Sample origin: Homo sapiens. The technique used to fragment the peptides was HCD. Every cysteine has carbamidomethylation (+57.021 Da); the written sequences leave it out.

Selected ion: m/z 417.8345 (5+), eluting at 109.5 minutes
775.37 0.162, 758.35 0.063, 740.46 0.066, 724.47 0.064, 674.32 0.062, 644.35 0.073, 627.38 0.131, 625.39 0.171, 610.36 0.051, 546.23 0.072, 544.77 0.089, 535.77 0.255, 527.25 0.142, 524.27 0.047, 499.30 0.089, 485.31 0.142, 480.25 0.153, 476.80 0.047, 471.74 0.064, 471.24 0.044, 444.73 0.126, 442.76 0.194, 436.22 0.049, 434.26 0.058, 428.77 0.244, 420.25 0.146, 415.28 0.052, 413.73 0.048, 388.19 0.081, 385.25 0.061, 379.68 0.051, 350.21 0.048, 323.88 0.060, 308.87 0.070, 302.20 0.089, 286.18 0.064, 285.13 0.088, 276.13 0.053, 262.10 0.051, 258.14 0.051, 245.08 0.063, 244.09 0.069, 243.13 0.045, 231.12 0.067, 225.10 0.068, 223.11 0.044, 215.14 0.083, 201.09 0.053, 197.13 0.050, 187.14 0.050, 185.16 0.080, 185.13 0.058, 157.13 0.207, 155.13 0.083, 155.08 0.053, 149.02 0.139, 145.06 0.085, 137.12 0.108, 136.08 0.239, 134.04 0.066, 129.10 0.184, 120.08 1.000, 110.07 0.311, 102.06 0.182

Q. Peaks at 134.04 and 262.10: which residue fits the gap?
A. The gap amounts to 128.06; the matching residue is glutamine (Q) at residue mass 128.06.

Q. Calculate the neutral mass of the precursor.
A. 2084.136 Da, calculated as (m/z − 1.00728) × 5.

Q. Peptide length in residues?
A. 18 residues.

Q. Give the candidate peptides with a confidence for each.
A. SGLKKQELLEALTKHFQD
Est. probability: 0.99

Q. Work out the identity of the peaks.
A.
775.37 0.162 y(6), 758.35 0.063 y(6)-NH3, 740.46 0.066 unassigned, 724.47 0.064 unassigned, 674.32 0.062 y(5), 644.35 0.073 unassigned, 627.38 0.131 unassigned, 625.39 0.171 unassigned, 610.36 0.051 unassigned, 546.23 0.072 y(4), 544.77 0.089 y(9)^2, 535.77 0.255 y(9)-H2O^2, 527.25 0.142 unassigned, 524.27 0.047 unassigned, 499.30 0.089 b(9)^2, 485.31 0.142 unassigned, 480.25 0.153 y(8)^2, 476.80 0.047 unassigned, 471.74 0.064 y(8)-NH3^2, 471.24 0.044 y(8)-H2O^2, 444.73 0.126 y(7)^2, 442.76 0.194 b(8)^2, 436.22 0.049 y(7)-NH3^2, 434.26 0.058 unassigned, 428.77 0.244 unassigned, 420.25 0.146 unassigned, 415.28 0.052 unassigned, 413.73 0.048 unassigned, 388.19 0.081 y(6)^2, 385.25 0.061 unassigned, 379.68 0.051 y(6)-NH3^2, 350.21 0.048 unassigned, 323.88 0.060 unassigned, 308.87 0.070 unassigned, 302.20 0.089 unassigned, 286.18 0.064 unassigned, 285.13 0.088 internal HF, 276.13 0.053 internal FQ, 262.10 0.051 y(2), 258.14 0.051 b(3), 245.08 0.063 y(2)-NH3, 244.09 0.069 y(2)-H2O, 243.13 0.045 internal EL, 231.12 0.067 unassigned, 225.10 0.068 unassigned, 223.11 0.044 unassigned, 215.14 0.083 internal LT, 201.09 0.053 internal EA, 197.13 0.050 internal LT-H2O, 187.14 0.050 internal LT-CO, 185.16 0.080 unassigned, 185.13 0.058 internal AL, 157.13 0.207 internal AL-CO, 155.13 0.083 unassigned, 155.08 0.053 unassigned, 149.02 0.139 unassigned, 145.06 0.085 b(2), 137.12 0.108 unassigned, 136.08 0.239 unassigned, 134.04 0.066 y(1), 129.10 0.184 unassigned, 120.08 1.000 F immonium, 110.07 0.311 H immonium, 102.06 0.182 E immonium

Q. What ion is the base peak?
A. You are looking at F immonium at m/z 120.08, which corresponds to the immonium ion of phenylalanine.

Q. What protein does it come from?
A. X-ray repair cross-complementing protein 6 (XRCC6, P12956), residues 592 to 609.

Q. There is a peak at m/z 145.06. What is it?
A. The ion b(2) gives the peak at m/z 145.06; it corresponds to the first 2 residues (SG), charge 1+.